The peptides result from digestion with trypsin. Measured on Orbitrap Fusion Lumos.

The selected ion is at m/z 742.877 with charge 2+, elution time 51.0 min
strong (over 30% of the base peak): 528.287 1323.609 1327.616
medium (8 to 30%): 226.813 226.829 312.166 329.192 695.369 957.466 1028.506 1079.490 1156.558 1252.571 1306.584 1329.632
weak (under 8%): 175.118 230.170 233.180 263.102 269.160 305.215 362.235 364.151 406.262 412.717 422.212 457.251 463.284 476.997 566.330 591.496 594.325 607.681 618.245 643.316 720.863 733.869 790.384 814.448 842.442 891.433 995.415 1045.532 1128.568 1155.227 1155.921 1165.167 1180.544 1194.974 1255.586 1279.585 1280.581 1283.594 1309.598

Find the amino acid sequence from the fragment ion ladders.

At charge 2+, a precursor m/z of 742.877 gives a neutral mass of 1483.739 Da.

From a start of water plus a proton (19.018), the y ions read from the C-terminal end:
y1 175.118: +156.100 = R
y3 329.192: +154.074 = possibly G + P (order not shown)
y4 457.251: +128.059 = Q
y5 528.287: +71.036 = A
y6 643.316: +115.029 = D
y7 790.384: +147.068 = F
y8 891.433: +101.049 = T
y10 1079.490: +188.057 = possibly G + M (order not shown)
MH+ exceeds the last y ion by 405.26, corresponding to T with the terminal +304.21

In the b series, reading runs from the N-terminus and begins at a proton (1.007):
b1 406.262: +405.255 = T with the terminal +304.21
b2 463.284: +57.022 = G
b3 594.325: +131.041 = M
b4 695.369: +101.044 = T
b5 842.442: +147.073 = F
b6 957.466: +115.024 = D
b7 1028.506: +71.040 = A
b8 1156.558: +128.052 = Q
From: last b ion; to: whole peptide (MH+ - H2O); difference: 310.18 = unidentified residues

Together the steps give (+304.21)-TGMTFDAQ<154.074>R, with each open stretch written as its mass.

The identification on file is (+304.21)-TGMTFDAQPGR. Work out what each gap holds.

The gap of 154.074 is PG, calculated 154.074.
The whole peptide comes to 1483.741 Da, against 1483.739 measured.

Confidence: high
Annotated peaks: 175.12 [y1+]; 329.19 [y3+]; 457.25 [y4+]; 528.29 [y5+]; 643.32 [y6+]; 790.38 [y7+]; 891.43 [y8+]; 1079.49 [y10+]; 406.26 [b1+]; 463.28 [b2+]; 594.33 [b3+]; 695.37 [b4+]; 842.44 [b5+]; 957.47 [b6+]; 1028.51 [b7+]; 1156.56 [b8+]; 312.17 [y3-NH3+]; 566.33 [a3+]; 814.45 [a5+]; 1128.57 [a8+]; 733.87 [precursor-H2O++]; 263.10 [internal FD]; 364.15 [internal TFD]; 305.22 [whole tag]